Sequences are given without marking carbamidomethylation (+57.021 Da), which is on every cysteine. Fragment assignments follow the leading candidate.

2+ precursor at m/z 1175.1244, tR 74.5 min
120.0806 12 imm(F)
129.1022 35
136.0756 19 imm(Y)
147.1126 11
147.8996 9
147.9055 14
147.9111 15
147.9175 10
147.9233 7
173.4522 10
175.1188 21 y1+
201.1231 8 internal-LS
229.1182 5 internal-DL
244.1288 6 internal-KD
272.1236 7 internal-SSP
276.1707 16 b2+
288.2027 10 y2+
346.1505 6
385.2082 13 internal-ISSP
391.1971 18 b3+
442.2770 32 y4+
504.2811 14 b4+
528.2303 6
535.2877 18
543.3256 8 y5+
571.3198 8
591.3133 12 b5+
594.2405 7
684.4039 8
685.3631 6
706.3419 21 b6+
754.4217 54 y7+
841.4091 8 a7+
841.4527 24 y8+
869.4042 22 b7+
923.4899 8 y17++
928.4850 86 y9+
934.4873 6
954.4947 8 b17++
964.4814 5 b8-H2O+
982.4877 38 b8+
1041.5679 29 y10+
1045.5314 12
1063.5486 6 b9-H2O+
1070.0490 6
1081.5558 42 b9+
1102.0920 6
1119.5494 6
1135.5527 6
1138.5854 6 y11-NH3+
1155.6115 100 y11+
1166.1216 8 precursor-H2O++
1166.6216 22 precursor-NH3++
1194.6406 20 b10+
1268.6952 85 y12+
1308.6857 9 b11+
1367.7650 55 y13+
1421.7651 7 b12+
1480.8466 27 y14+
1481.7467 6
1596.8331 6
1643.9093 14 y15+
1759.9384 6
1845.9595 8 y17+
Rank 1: FKDLSDYLVINISSPNTPGLR (99%)
Modified residues: none
Error: -1.4 ppm
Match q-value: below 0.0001
Protein: Dihydroorotate dehydrogenase (quinone) (pyrD, A0AA86E2H2)
Location: 171-191
Stretches of unproven order: F1-K2, P15-N16, P18-G19

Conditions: Species listed for the study: Sulfurospirillum multivorans and Sulfurospirillum cavolei NBRC 109482. Digestion was done with trypsin. The peptide ions were fragmented by HCD; the mass spectrometer was Orbitrap Fusion.